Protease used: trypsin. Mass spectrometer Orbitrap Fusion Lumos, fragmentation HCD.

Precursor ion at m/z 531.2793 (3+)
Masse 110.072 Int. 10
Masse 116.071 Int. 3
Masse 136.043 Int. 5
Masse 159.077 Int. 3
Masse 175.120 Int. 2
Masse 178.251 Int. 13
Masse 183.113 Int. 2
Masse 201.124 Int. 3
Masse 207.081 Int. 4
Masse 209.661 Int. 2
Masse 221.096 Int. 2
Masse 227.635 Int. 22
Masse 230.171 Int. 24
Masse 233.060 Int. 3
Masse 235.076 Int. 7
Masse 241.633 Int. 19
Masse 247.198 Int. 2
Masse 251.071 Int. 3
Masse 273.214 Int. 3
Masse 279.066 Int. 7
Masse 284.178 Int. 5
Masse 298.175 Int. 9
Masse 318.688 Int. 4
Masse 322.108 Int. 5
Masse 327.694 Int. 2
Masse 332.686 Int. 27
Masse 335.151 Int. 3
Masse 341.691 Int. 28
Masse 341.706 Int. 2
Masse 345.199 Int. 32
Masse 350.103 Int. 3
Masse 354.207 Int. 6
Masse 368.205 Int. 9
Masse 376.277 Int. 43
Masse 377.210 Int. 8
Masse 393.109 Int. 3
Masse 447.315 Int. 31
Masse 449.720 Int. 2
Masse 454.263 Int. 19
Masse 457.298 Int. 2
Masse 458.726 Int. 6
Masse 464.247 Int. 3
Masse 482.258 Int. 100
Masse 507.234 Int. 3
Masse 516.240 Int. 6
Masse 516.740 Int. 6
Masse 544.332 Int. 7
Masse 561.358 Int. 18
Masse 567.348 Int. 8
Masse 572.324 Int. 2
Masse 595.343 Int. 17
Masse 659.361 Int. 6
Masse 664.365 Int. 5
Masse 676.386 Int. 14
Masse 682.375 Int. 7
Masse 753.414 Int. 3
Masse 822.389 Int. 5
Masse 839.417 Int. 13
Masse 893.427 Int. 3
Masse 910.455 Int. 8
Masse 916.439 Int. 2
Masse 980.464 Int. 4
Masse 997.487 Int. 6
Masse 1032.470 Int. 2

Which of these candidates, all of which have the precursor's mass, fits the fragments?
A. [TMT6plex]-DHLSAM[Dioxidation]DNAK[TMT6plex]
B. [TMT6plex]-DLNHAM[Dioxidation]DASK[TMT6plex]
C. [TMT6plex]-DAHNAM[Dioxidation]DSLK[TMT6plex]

Choose A, [TMT6plex]-DHLSAM[Dioxidation]DNAK[TMT6plex].

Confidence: very likely, 90%
Peak assignments: {"110.072": "immonium H", "159.077": "internal SA", "183.113": "internal LS-H2O", "201.124": "internal LS", "207.081": "internal AM[Dioxidation]-CO", "230.171": "intact tag", "235.076": "internal AM[Dioxidation]", "241.633": "b2^2+", "251.071": "internal M[Dioxidation]D-CO", "279.066": "internal M[Dioxidation]D", "298.175": "b3^2+", "322.108": "internal SAM[Dioxidation]", "332.686": "b4-H2O^2+", "341.691": "b4^2+", "345.199": "b1", "350.103": "internal AM[Dioxidation]D", "368.205": "b5-H2O^2+", "376.277": "y1", "377.210": "b5^2+", "393.109": "internal M[Dioxidation]DN", "447.315": "y2", "449.720": "b6-H2O^2+", "454.263": "a2", "458.726": "b6^2+", "464.247": "b2-H2O", "482.258": "b2", "507.234": "b7-H2O^2+", "516.240": "b7^2+", "516.740": "b7^2+ isotope", "544.332": "y3-NH3", "561.358": "y3", "567.348": "a3", "595.343": "b3", "659.361": "y4-NH3", "664.365": "b4-H2O", "676.386": "y4", "682.375": "b4", "753.414": "b5", "822.389": "y5-NH3", "839.417": "y5", "893.427": "y6-NH3", "910.455": "y6", "916.439": "b6", "980.464": "y7-NH3", "997.487": "y7"}